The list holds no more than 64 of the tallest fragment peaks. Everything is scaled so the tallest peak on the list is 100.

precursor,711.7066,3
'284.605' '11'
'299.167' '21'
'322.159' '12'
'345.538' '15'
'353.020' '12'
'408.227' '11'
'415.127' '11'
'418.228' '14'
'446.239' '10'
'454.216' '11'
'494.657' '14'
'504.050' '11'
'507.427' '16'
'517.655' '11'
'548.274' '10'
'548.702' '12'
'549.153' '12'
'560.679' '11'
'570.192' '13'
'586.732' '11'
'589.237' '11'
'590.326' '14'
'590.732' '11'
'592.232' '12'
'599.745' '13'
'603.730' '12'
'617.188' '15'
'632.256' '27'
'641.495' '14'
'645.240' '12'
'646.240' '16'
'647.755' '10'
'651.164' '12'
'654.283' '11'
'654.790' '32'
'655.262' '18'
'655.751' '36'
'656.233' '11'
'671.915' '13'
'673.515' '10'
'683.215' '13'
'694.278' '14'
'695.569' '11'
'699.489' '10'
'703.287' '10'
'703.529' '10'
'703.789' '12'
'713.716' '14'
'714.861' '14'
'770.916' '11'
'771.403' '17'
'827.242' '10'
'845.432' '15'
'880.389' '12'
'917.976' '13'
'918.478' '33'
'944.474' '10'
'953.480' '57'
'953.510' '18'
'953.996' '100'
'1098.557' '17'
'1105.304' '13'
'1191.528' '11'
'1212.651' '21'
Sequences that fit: {"(+57.02)-AVAFFLESIAMHDIIAAEK": 0.35}
Explained peaks: 418.228: y_4; 1098.557: y_10; 770.916: y_14++; 917.976: y_16++ +FF; 953.480: y_17++ +A; 299.167: b_3 +(+57.02)-AVA; 446.239: b_4 +F; 944.474: y_17-H2O++

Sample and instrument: The analysed material came from Homo sapiens. The sample: strain: FreeStyle 293-F; material: cells; treatment: biotinylated GCGR agonist; dose: 1 µM; time: 10 min. Enzyme: trypsin.